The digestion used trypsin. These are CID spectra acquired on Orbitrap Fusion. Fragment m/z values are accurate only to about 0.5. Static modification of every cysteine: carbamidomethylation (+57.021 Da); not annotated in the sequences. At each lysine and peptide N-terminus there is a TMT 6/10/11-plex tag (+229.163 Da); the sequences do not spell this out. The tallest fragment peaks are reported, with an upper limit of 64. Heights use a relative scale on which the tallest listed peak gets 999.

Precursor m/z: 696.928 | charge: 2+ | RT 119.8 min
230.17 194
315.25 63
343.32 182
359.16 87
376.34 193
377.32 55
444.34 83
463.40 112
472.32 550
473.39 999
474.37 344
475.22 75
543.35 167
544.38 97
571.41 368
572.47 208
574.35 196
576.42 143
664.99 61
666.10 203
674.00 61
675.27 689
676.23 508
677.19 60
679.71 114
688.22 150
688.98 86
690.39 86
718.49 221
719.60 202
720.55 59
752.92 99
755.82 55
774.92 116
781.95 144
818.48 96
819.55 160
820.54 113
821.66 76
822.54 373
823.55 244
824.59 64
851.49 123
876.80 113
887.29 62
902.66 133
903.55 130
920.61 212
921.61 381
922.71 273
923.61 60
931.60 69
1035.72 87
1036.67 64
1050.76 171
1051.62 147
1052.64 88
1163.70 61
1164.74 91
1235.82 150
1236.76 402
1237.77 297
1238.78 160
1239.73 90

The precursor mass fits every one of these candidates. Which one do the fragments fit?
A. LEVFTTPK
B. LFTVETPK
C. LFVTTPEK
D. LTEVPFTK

The answer is A.

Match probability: 99%
Annotated peaks:
mz,ion
315.25,a1
343.32,b1
376.34,y1
377.32,y1 13C
444.34,a2
472.32,b2
473.39,y2
474.37,y2 13C
543.35,a3
571.41,b3
574.35,y3
688.22,precursor-H2O++
718.49,b4
819.55,b5
822.54,y5
823.55,y5 13C
902.66,b6-H2O
920.61,b6
921.61,y6
922.71,y6 13C
1050.76,y7